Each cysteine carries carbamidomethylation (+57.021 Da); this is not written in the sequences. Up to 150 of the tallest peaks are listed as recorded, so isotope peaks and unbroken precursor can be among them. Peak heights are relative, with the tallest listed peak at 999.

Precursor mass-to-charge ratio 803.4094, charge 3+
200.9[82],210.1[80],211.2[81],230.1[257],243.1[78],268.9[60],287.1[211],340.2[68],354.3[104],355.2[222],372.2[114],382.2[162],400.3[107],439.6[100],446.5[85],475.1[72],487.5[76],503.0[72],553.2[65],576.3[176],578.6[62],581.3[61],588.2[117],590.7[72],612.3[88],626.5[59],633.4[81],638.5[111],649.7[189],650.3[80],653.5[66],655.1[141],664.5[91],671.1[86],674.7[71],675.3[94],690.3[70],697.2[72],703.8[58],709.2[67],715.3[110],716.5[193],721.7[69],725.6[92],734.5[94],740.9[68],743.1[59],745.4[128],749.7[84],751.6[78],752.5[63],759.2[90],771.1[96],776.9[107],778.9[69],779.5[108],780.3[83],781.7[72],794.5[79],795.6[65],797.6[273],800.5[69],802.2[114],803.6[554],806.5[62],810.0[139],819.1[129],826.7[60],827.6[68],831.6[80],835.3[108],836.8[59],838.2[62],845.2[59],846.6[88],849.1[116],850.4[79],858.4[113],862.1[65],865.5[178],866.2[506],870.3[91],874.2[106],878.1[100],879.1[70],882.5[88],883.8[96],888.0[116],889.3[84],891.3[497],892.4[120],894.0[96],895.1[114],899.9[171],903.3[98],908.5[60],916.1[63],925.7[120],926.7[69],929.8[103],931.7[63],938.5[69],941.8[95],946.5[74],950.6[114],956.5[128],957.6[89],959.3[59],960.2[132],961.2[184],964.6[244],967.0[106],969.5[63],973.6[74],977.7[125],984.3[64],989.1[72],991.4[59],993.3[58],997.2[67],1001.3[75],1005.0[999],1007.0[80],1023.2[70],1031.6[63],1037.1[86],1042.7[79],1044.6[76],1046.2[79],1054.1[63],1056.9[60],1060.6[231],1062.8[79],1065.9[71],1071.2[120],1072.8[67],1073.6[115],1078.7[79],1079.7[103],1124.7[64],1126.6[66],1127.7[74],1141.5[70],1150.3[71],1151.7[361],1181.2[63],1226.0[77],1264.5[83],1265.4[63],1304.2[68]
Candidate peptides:
1) QTGIPIEFEEIFLSEVHYTR: high, 98%
Formula: C111H166N26O34
Theoretical neutral mass: 2407.2060 Da
Mass error: +0.2 ppm
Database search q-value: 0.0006
Protein: Probable isocitrate dehydrogenase [NAD] subunit beta, mitochondrial (idhb-1, Q93353)
Residues: 67-86
Taxon: Caenorhabditis elegans
Observed mass: 2407.206 Da
Stretches of unproven order: Q1-T2, F8-E10, F12-L13, S14-E15, H17-R20
Peak labels: {"230.1": "b2", "287.1": "b3", "382.2": "b4-H2O", "400.3": "b4", "446.5": "y7(2+)", "576.3": "y4", "675.3": "y5", "797.6": "p-H2O(3+)", "835.3": "y13(2+)", "858.4": "b15-H2O(2+) or a8", "891.3": "y7", "892.4": "y7 13C", "899.9": "y14(2+)", "956.5": "y15(2+)", "1005.0": "y16(2+)", "1151.7": "y9", "1264.5": "y10", "1265.4": "y10 13C"}

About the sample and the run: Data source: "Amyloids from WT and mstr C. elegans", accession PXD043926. The sample is from Caenorhabditis elegans. Young adult worms homogenized in NP-40 lysis buffer, Benzonase-treated; insoluble pellet washed, amyloids recovered in water washes and salted out with 200 mM NaCl; trypsin and chymotrypsin digestion; Orbitrap Fusion Lumos LC-MS/MS. Sample conditions: strain: N2; genotype: wild type; material: whole worms; time: young adult; extract: amyloid enrichment (water-recovered, NaCl-precipitated insoluble fraction). Digestion enzyme: trypsin. Fragmentation was carried out by HCD, with Orbitrap Fusion Lumos as the instrument. The fragment scans are low resolution (about ±0.5 m/z).